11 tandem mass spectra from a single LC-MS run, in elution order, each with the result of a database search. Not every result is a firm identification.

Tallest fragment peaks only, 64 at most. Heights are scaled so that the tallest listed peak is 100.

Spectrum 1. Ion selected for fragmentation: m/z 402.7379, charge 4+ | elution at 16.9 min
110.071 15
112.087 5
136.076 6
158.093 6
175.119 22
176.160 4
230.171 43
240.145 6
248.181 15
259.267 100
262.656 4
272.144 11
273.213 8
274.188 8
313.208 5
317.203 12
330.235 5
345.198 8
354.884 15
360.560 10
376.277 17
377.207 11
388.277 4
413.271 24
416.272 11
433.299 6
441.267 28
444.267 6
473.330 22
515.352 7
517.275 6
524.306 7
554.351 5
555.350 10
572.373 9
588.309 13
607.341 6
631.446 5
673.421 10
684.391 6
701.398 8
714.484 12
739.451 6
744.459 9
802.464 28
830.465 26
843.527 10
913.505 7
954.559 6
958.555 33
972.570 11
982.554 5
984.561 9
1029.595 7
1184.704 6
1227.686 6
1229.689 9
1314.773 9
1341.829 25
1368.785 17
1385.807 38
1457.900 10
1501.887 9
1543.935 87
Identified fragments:
175.119  y1 +R
631.446  y3 +VK[TMT6plex]
317.203  b1 +[TMT6plex]-S
416.272  b2 +V
572.373  b3 +R
830.465  b5 +EE
158.093  y1-NH3
515.352  y2-NH3
714.484  y4-CH4SO
843.527  y5-CH4SO
972.570  y6-CH4SO
555.350  b3-NH3
684.391  b4-NH3
388.277  a2
802.464  a5
112.087  immonium R-NH3
230.171  whole tag
Peptide call: [TMT6plex]-SVREEM[Oxidation]VK[TMT6plex]R
Certainty: high
Also possible: none
PTMs: a TMT 6/10/11-plex tag on the N-terminus, oxidation on M6 and a TMT 6/10/11-plex tag on K8; Calculated monoisotopic mass: 1606.9231 Da; Mass error: -0.3 ppm; Backbone bonds with an ion: 6 of 8; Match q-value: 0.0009; Taxon: Bacillus subtilis

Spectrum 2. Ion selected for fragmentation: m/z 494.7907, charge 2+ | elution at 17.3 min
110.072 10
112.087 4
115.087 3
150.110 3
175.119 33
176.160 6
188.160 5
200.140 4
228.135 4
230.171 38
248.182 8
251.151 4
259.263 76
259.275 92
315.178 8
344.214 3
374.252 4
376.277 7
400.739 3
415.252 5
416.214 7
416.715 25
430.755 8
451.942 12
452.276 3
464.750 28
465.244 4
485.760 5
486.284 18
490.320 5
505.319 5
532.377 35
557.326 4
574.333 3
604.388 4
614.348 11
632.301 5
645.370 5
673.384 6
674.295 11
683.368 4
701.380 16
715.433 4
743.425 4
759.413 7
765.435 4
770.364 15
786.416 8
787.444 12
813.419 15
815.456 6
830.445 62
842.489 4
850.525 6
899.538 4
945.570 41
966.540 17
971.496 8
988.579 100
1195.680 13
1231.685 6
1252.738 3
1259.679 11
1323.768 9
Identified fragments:
175.119  y1 +R
574.333  y6
645.370  y7 +A
344.214  b1 +[TMT6plex]-N
415.252  b2 +A
486.284  b3 +A
557.326  b4 +A
614.348  b5 +G
701.380  b6 +S
683.368  b6-H2O
673.384  a6
988.579  p
112.087  immonium R-NH3
230.171  whole tag
Peptide call: [TMT6plex]-NAAAGSLR
Certainty: high
Also possible: none
PTMs: a TMT 6/10/11-plex tag on the N-terminus; Calculated monoisotopic mass: 987.5664 Da; Mass error: +0.4 ppm; Backbone bonds with an ion: 7 of 7; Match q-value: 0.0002; Taxon: Bacillus subtilis

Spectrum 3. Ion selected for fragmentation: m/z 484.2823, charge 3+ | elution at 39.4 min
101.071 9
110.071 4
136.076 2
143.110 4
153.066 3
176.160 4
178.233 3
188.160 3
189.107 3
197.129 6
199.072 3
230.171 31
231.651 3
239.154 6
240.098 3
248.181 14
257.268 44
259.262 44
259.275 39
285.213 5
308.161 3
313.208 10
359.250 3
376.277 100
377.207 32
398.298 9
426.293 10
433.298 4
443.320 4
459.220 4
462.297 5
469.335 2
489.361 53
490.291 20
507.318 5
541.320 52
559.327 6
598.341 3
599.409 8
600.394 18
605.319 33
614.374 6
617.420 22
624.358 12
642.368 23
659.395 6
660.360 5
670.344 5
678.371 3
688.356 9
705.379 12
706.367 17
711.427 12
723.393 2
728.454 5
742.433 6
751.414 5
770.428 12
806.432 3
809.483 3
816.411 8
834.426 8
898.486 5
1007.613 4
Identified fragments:
376.277  y1 +K[TMT6plex]
489.361  y2 +I
617.420  y3 +Q
377.207  b1 +[TMT6plex]-M[Oxidation]
490.291  b2 +L
605.319  b3 +D
706.367  b4 +T
834.426  b5 +Q
359.250  y1-NH3
599.409  y3-H2O
600.394  y3-NH3
728.454  y4-NH3
426.293  b2-CH4SO
541.320  b3-CH4SO
642.368  b4-CH4SO
688.356  b4-H2O
770.428  b5-CH4SO
816.411  b5-H2O
898.486  b6-CH4SO
462.297  a2
678.371  a4
806.432  a5
101.071  immonium Q
230.171  whole tag
Peptide call: [TMT6plex]-M[Oxidation]LDTQQIK[TMT6plex]
Certainty: very high
Also possible: none
PTMs: a TMT 6/10/11-plex tag on the N-terminus, oxidation on M1 and a TMT 6/10/11-plex tag on K8; Calculated monoisotopic mass: 1449.8267 Da; Mass error: -1.1 ppm; Backbone bonds with an ion: 7 of 7; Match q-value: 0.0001; Taxon: Bacillus subtilis

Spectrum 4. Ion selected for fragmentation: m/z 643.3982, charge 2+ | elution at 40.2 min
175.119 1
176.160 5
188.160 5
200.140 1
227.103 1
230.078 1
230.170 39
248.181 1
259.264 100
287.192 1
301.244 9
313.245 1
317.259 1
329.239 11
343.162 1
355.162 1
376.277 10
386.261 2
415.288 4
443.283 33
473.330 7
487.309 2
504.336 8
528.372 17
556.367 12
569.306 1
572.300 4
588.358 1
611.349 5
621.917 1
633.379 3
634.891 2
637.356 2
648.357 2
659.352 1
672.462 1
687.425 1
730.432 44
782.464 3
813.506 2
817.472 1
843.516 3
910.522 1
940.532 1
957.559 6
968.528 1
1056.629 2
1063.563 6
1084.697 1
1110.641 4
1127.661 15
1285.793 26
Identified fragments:
376.277  y1 +K[TMT6plex]
504.336  y2 +Q
633.379  y3 +E
730.432  y4 +P
843.516  y5 +I
957.559  y6 +N
329.239  b1 +[TMT6plex]-V
443.283  b2 +N
556.367  b3 +I
782.464  b5 +PE
910.522  b6 +Q
487.309  y2-NH3
940.532  y6-NH3
301.244  a1
415.288  a2
528.372  a3
634.891  p-NH3^2+
1285.793  p
227.103  internal-PE
355.162  internal-PEQ
230.170  whole tag
Peptide call: [TMT6plex]-VNIPEQK[TMT6plex]
Certainty: very high
Also possible: none
PTMs: a TMT 6/10/11-plex tag on the N-terminus and a TMT 6/10/11-plex tag on K7; Calculated monoisotopic mass: 1284.7807 Da; Mass error: +0.9 ppm; Backbone bonds with an ion: 6 of 6; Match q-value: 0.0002; Taxon: Bacillus subtilis

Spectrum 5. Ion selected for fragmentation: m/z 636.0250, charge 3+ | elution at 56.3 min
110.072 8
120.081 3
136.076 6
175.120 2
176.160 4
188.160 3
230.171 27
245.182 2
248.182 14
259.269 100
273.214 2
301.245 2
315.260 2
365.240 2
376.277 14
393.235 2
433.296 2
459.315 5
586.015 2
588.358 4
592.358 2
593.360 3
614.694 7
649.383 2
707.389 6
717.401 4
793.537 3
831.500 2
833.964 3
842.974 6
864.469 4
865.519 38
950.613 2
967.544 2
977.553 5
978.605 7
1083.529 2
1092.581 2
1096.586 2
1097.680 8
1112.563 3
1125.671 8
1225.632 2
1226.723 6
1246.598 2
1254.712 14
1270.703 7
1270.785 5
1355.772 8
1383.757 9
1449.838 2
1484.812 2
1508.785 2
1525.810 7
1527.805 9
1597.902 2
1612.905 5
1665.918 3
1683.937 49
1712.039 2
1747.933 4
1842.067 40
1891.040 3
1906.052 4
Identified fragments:
376.277  y1 +K[TMT6plex]
393.235  b1 +[TMT6plex]-Y
865.519  b3 +K[TMT6plex]D
978.605  b4 +L
1125.671  b5 +F
1254.712  b6 +E
1383.757  b7 +E
459.315  y2-CH4SO
588.358  y3-CH4SO
717.401  y4-CH4SO
864.469  y5-CH4SO
977.553  y6-CH4SO
1092.581  y7-CH4SO
1449.838  y8-CH4SO
365.240  a1
950.613  a4
1097.680  a5
1226.723  a6
614.694  p-CH4SO^3+
1906.052  p
120.081  immonium F
136.076  immonium Y
230.171  whole tag
Peptide call: [TMT6plex]-YK[TMT6plex]DLFEEM[Oxidation]K[TMT6plex]
Certainty: very high
Also possible: none
PTMs: a TMT 6/10/11-plex tag on the N-terminus, a TMT 6/10/11-plex tag on K2, oxidation on M8 and a TMT 6/10/11-plex tag on K9; Calculated monoisotopic mass: 1905.0526 Da; Mass error: +0.3 ppm; Backbone bonds with an ion: 7 of 8; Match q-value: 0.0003; Taxon: Bacillus subtilis

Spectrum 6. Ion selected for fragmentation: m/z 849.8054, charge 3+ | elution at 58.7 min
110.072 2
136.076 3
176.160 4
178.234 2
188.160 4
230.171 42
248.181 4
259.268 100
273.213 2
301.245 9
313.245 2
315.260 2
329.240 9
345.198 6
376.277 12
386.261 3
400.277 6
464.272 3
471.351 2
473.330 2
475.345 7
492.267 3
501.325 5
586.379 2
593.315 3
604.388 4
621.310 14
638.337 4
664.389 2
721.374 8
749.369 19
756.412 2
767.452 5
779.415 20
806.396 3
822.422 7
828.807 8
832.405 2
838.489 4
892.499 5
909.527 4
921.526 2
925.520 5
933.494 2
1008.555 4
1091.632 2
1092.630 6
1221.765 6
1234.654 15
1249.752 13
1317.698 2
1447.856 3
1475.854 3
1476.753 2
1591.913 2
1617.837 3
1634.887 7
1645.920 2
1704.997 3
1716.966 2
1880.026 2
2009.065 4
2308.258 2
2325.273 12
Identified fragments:
376.277  y1 +K[TMT6plex]
475.345  y2 +V
604.388  y3 +E
767.452  y4 +Y
838.489  y5 +A
925.520  y6 +S
329.240  b1 +[TMT6plex]-V
400.277  b2 +A
501.325  b3 +T
664.389  b4 +Y
779.415  b5 +D
892.499  b6 +L
1249.752  b7 +K[TMT6plex]
1475.854  b9 +PE
586.379  y3-H2O
1008.555  y7-CH4SO
1234.654  y9-CH4SO
1591.913  y10-CH4SO
1704.997  y11-CH4SO
1645.920  b11-CH4SO
1716.966  b12-CH4SO
1880.026  b13-CH4SO
2009.065  b14-CH4SO
301.245  a1
473.330  a3
1221.765  a7
1447.856  a9
136.076  immonium Y
230.171  whole tag
Peptide call: [TMT6plex]-VATYDLK[TMT6plex]PEM[Oxidation]SAYEVK[TMT6plex]
Certainty: very high
Also possible: none
PTMs: a TMT 6/10/11-plex tag on the N-terminus, a TMT 6/10/11-plex tag on K7, oxidation on M10 and a TMT 6/10/11-plex tag on K16; Calculated monoisotopic mass: 2546.3911 Da; Mass error: +1.3 ppm; Backbone bonds with an ion: 14 of 15; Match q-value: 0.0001; Taxon: Bacillus subtilis

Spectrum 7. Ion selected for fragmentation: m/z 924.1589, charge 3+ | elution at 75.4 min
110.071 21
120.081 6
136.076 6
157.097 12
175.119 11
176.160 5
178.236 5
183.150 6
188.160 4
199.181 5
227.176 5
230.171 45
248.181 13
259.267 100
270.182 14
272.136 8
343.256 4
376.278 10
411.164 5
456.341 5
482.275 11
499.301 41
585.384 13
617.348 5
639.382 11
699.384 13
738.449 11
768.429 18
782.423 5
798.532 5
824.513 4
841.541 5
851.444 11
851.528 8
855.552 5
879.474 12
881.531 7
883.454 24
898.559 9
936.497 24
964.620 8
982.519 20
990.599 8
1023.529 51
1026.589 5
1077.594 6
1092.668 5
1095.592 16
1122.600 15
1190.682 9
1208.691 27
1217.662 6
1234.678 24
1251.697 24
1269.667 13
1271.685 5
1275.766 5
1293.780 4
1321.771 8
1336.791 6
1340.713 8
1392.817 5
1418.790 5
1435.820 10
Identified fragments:
376.278  y1 +K[TMT6plex]
343.256  b1 +[TMT6plex]-L
456.341  b2 +I
585.384  b3 +E
136.076  immonium Y
230.171  whole tag
Peptide call: [TMT6plex]-LIEPTAGNIYIDGDMITNM[Oxidation]SK[TMT6plex]
Certainty: very low
Also possible: [TMT6plex]-LIEPTAGNIYIDGDM[Oxidation]ITNMSK[TMT6plex] - very low

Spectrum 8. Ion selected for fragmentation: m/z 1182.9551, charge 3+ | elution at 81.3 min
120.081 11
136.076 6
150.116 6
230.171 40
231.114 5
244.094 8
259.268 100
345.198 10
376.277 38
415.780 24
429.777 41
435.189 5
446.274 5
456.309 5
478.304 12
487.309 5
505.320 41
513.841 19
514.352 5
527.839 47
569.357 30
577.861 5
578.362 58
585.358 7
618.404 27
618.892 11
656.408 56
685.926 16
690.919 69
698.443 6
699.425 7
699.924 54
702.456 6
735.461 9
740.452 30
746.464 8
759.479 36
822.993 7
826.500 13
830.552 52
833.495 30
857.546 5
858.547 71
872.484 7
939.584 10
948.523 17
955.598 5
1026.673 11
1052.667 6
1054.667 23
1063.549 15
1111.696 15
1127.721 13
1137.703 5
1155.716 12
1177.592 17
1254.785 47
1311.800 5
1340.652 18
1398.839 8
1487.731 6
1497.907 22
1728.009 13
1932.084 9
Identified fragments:
376.277  y1 +K[TMT6plex]
505.320  y2 +E
618.404  y3 +I
746.464  y4 +Q
833.495  y5 +S
948.523  y6 +D
1063.549  y7 +D
1177.592  y8 +N
1340.652  y9 +Y
1487.731  y10 +F
345.198  b1 +[TMT6plex]-D
702.456  b2 +K[TMT6plex]
759.479  b3 +G
858.547  b4 +V
429.777  b4^2+
955.598  b5 +P
478.304  b5^2+
1054.667  b6 +V
527.839  b6^2+
1155.716  b7 +T
578.362  b7^2+
1254.785  b8 +V
1311.800  b9 +G
656.408  b9^2+
1398.839  b10 +S
699.924  b10^2+
1497.907  b11 +V
822.993  b12^2+ +F
1932.084  b15 +TAD
487.309  y2-H2O
1137.703  b7-H2O
569.357  b7-H2O^2+
618.892  b8-H2O^2+
690.919  b10-H2O^2+
740.452  b11-H2O^2+
1728.009  b13-H2O
830.552  a4
1026.673  a6
1127.721  a7
244.094  internal-DQ
435.189  internal-FTAD
120.081  immonium F
136.076  immonium Y
230.171  whole tag
Peptide call: [TMT6plex]-DK[TMT6plex]GVPVTVGSVFTADQFYNDDSQIEK[TMT6plex]
Certainty: very high
Also possible: none
PTMs: a TMT 6/10/11-plex tag on the N-terminus, a TMT 6/10/11-plex tag on K2 and a TMT 6/10/11-plex tag on K26; Calculated monoisotopic mass: 3545.8498 Da; Mass error: -1.8 ppm; Backbone bonds with an ion: 23 of 25; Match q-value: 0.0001; Taxon: Bacillus subtilis

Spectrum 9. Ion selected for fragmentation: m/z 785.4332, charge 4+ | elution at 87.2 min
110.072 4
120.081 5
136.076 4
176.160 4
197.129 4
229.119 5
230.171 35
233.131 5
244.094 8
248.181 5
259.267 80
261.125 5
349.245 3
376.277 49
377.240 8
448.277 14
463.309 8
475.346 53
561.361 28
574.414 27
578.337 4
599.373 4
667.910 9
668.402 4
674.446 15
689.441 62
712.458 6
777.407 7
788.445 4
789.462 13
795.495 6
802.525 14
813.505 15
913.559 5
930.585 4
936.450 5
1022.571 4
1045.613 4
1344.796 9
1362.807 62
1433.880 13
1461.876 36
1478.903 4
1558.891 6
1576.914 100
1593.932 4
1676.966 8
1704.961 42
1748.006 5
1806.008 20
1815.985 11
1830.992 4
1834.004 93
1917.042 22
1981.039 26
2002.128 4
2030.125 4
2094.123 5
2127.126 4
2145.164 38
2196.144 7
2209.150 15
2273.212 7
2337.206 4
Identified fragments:
376.277  y1 +K[TMT6plex]
475.346  y2 +V
574.414  y3 +V
689.441  y4 +D
802.525  y5 +I
930.585  y6 +Q
1045.613  y7 +D
377.240  b1 +[TMT6plex]-F
448.277  b2 +A
561.361  b3 +L
674.446  b4 +I
1362.807  b8
1461.876  b9 +V
1576.914  b10 +D
1704.961  b11 +Q
1834.004  b12 +E
1981.039  b13 +M[Oxidation]
2094.123  b14 +L
2209.150  b15 +D
2337.206  b16 +Q
913.559  y6-NH3
1344.796  b8-H2O
1558.891  b10-H2O
1815.985  b12-H2O
1917.042  b13-CH4SO
2030.125  b14-CH4SO
2145.164  b15-CH4SO
2273.212  b16-CH4SO
349.245  a1
1433.880  a9
1676.966  a11
1806.008  a12
229.119  internal-ID
233.131  internal-M[Oxidation]L-CO
244.094  internal-DQ
261.125  internal-M[Oxidation]L
120.081  immonium F
230.171  whole tag
Peptide call: [TMT6plex]-FALIDESK[TMT6plex]VDQEM[Oxidation]LDQIDVVK[TMT6plex]
Certainty: very high
Also possible: none
PTMs: a TMT 6/10/11-plex tag on the N-terminus, a TMT 6/10/11-plex tag on K8, oxidation on M13 and a TMT 6/10/11-plex tag on K21; Calculated monoisotopic mass: 3137.7139 Da; Mass error: -3.2 ppm; Backbone bonds with an ion: 17 of 20; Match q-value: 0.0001; Taxon: Bacillus subtilis

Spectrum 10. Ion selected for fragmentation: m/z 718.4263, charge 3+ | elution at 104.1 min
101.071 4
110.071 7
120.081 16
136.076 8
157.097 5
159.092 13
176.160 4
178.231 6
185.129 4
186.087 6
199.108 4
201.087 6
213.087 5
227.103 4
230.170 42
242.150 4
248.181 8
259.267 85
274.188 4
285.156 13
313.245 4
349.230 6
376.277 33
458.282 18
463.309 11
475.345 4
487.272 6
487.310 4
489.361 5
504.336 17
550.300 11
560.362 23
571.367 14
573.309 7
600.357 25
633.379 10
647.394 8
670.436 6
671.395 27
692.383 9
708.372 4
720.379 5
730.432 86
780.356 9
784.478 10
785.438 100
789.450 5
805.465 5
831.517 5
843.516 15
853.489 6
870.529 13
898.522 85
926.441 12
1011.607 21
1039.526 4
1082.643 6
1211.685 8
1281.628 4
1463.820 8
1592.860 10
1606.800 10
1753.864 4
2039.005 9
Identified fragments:
376.277  y1 +K[TMT6plex]
504.336  y2 +Q
633.379  y3 +E
730.432  y4 +P
843.516  y5 +L
487.272  b3 +[TMT6plex]-EAG
600.357  b4 +I
671.395  b5 +A
785.438  b6 +N
898.522  b7 +I
1011.607  b8 +I
1082.643  b9 +A
1211.685  b10 +E
487.310  y2-NH3
870.529  a7
185.129  internal-IA
186.087  internal-AN
199.108  internal-PE-CO
201.087  internal-AE
227.103  internal-PE
242.150  internal-AGI
101.071  immonium Q
230.170  whole tag
Peptide call: [TMT6plex]-EAGIANIIAEVLPEQK[TMT6plex]
Certainty: very high
Also possible: none
PTMs: a TMT 6/10/11-plex tag on the N-terminus and a TMT 6/10/11-plex tag on K16; Calculated monoisotopic mass: 2152.2509 Da; Mass error: +2.9 ppm; Backbone bonds with an ion: 13 of 15; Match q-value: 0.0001; Taxon: Bacillus subtilis

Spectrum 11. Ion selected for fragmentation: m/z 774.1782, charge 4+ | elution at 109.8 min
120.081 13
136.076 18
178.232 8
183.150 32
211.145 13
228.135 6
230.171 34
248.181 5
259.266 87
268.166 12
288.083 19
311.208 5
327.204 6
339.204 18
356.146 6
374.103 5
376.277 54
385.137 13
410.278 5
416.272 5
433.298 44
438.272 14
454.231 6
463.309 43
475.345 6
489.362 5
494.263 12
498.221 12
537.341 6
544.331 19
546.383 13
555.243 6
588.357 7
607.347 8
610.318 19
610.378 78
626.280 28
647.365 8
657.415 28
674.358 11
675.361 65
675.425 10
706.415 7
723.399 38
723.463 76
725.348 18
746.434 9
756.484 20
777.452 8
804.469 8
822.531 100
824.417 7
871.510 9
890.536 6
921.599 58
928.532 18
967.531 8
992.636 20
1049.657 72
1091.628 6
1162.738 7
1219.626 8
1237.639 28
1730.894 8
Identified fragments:
376.277  y1 +K[TMT6plex]
433.298  y2 +G
546.383  y3 +L
675.425  y4 +E
804.469  y5 +E
967.531  y6 +Y
610.318  b3 +[TMT6plex]-HNE
723.399  b4 +L
1237.639  b9
1730.894  b14
416.272  y2-NH3
657.415  y4-H2O
871.510  y14-H2O^2+
1219.626  b9-H2O
268.166  internal-PIG
454.231  internal-NELP
494.263  internal-PPIGE
607.347  internal-PPIGEL
136.076  immonium Y
230.171  whole tag
Peptide call: [TMT6plex]-HNELPTTSQPPIGELVALYEELGK[TMT6plex]
Certainty: high
Also possible: none
PTMs: a TMT 6/10/11-plex tag on the N-terminus and a TMT 6/10/11-plex tag on K24; Calculated monoisotopic mass: 3092.6800 Da; Mass error: +1.2 ppm; Backbone bonds with an ion: 10 of 23; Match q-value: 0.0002; Taxon: Bacillus subtilis

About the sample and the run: Source species: Bacillus subtilis PY79. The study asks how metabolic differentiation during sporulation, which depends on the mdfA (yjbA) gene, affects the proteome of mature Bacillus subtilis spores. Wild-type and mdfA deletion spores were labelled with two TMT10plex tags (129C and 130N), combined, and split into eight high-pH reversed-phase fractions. Conditions of this sample: strain: PY79; material: mature spores; extract: high pH reversed-phase peptide fraction; fraction: 4. For digestion, trypsin was used. Tandem mass spectra were obtained on Orbitrap Fusion.